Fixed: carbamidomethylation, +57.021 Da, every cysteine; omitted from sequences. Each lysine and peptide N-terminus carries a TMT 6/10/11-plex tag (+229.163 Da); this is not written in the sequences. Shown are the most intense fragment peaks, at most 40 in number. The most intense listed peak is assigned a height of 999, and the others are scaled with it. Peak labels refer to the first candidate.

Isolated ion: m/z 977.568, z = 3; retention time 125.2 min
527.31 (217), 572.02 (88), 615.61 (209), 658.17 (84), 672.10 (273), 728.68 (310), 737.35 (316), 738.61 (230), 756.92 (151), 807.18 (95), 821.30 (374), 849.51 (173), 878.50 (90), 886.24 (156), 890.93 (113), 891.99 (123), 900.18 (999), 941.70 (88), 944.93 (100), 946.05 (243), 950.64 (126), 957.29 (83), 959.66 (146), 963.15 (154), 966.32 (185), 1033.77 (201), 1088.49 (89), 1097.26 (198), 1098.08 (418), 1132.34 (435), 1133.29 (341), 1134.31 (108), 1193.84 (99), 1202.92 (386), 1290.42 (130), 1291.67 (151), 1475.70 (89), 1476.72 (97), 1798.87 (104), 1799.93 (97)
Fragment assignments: y5 527.31, b6^2 572.02, b7^2 615.61, b8^2 672.10, b9^2 728.68, y7 737.35, y15^2 738.61, b10^2 756.92, b11^2 821.30, b12^2 849.51, b13-18^2 890.93, b13^2 900.18, y19^2 959.66, b16^2 1033.77, b17-18^2 1088.49, b17^2 1098.08, y11 1132.34, y11 M+1 1133.29, b19-18^2 1193.84, b19^2 1202.92, y13 1290.42, y15 1475.70, y15 M+1 1476.72, b13 1798.87, b13 M+1 1799.93
Possible identities:
* KLQGQESILGQGTPGLQPLPGTPR	0.99
Modifications: only the fixed ones; Explained intensity: 75%; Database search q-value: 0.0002; Protein's organism: Homo sapiens

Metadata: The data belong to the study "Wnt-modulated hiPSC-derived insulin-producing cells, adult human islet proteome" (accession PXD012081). Taxonomy: Homo sapiens. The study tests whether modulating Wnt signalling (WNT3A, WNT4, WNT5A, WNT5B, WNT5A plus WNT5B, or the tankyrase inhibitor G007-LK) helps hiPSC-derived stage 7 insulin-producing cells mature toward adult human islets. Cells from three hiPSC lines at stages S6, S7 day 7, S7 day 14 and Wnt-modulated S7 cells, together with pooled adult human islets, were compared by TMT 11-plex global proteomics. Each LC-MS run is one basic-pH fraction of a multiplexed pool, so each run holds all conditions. Enzymatic digestion was performed using trypsin. Acquired on Orbitrap Fusion with CID. MS2 resolution: low (0.5 m/z tolerance).